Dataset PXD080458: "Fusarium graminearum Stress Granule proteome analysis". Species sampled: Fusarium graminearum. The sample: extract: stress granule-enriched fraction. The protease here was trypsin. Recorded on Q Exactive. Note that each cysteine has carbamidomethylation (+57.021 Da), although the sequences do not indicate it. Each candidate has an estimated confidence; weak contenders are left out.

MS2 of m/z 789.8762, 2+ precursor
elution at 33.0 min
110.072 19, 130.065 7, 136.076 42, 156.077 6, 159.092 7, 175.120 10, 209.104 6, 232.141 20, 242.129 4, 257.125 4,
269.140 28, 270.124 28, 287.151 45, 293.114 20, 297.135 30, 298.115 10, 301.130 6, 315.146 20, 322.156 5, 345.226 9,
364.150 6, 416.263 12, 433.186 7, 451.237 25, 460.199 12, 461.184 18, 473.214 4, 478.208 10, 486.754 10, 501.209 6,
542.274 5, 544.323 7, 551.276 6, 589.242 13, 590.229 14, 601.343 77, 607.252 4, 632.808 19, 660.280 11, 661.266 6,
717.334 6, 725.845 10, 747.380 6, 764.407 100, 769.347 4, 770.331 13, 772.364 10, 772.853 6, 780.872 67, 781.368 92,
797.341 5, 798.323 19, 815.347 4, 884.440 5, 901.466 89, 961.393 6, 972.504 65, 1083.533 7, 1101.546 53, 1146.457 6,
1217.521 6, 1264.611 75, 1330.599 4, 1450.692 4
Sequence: QWYEAHYGQAIGR
Certainty: very high
Calculated monoisotopic mass: 1577.7375 Da; Explained intensity: 89%; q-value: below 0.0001; Protein's organism: Gibberella zeae
Matched peaks: 110.072 is imm(H); 136.076 is imm(Y); 159.092 is imm(W); 175.120 is y1; 209.104 is int(AH); 232.141 is y2; 257.125 is int(GQA); 287.151 is a2; 293.114 is int(YE); 297.135 is b2-H2O; 301.130 is int(HY); 315.146 is b2; 345.226 is y3; 364.150 is int(YEA); 416.263 is y4; 451.237 is y8^2+; 460.199 is b3-H2O; 461.184 is b3-NH3; 478.208 is b3; 486.754 is y9^2+; 501.209 is int(YEAH); 542.274 is y10-H2O^2+; 544.323 is y5; 551.276 is y10^2+; 589.242 is b4-H2O; 590.229 is b4-NH3; 601.343 is y6; 607.252 is b4; 632.808 is y11^2+; 660.280 is b5-H2O; 661.266 is b5-NH3; 717.334 is y12-NH3^2+; 725.845 is y12^2+; 747.380 is y7-NH3; 764.407 is y7; 780.872 is precursor-H2O^2+; 781.368 is precursor-NH3^2+; 797.341 is b6-H2O; 798.323 is b6-NH3; 815.347 is b6; 884.440 is y8-NH3; 901.466 is y8; 961.393 is b7-NH3; 972.504 is y9; 1083.533 is y10-H2O; 1101.546 is y10; 1146.457 is b9-NH3; 1264.611 is y11; 1330.599 is b11-NH3; 1450.692 is y12